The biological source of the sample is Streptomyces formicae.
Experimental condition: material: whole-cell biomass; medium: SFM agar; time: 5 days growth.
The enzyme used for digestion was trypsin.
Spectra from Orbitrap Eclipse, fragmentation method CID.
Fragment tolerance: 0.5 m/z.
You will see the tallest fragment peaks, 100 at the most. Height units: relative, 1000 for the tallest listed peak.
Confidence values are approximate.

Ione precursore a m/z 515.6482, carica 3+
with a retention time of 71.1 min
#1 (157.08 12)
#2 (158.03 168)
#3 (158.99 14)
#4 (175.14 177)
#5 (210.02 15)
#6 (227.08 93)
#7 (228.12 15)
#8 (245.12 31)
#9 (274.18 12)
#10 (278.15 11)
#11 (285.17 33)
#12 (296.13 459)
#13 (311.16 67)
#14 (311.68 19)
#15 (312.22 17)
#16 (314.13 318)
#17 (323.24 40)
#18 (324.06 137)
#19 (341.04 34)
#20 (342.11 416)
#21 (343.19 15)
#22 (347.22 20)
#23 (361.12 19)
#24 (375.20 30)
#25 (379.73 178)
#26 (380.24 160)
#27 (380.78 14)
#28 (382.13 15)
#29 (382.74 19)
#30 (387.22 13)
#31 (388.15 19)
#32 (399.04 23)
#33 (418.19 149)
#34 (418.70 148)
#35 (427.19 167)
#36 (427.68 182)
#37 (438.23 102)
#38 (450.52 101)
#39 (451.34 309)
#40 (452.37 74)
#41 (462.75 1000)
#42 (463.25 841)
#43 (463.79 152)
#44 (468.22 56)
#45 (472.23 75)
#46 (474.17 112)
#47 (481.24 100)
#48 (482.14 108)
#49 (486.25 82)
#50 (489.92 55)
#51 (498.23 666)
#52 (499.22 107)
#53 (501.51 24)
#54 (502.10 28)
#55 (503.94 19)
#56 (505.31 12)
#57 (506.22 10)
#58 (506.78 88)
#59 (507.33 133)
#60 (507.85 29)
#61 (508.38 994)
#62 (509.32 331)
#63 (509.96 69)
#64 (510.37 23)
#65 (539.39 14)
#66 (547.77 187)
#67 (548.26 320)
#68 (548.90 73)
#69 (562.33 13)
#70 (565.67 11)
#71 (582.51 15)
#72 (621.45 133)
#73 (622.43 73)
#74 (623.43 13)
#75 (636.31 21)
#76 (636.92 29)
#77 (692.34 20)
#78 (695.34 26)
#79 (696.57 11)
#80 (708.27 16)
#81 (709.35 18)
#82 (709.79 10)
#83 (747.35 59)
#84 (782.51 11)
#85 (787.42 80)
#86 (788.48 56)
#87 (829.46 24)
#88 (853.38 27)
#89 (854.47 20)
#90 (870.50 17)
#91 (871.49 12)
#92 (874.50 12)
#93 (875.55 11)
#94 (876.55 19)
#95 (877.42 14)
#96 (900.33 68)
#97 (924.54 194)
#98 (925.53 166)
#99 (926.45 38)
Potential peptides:
1. [TMTpro]-NYLSAAIGK[TMTpro] - 0.90
Mods: a TMTpro tag on the N-terminus and a TMTpro tag on K9; Molecular formula: C58[13C]14H119N13[15N]4O19; Calculated mass: 1543.9219 Da; Precursor mass error: +0.5 ppm; Backbone bonds with an ion: 6 of 8; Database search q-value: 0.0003; Protein's organism: Streptomyces formicae; Order not shown by the fragments: N1-Y2, S4-A5
Peak annotations:
451.34 → y1
508.38 → y2
621.45 → y3
482.14 → y7++
695.34 → b3
853.38 → b5
427.68 → b5++
924.54 → b6
462.75 → b6++
548.26 → b8++
418.19 → b5-H2O++
452.37 → y1 13C
509.32 → y2 13C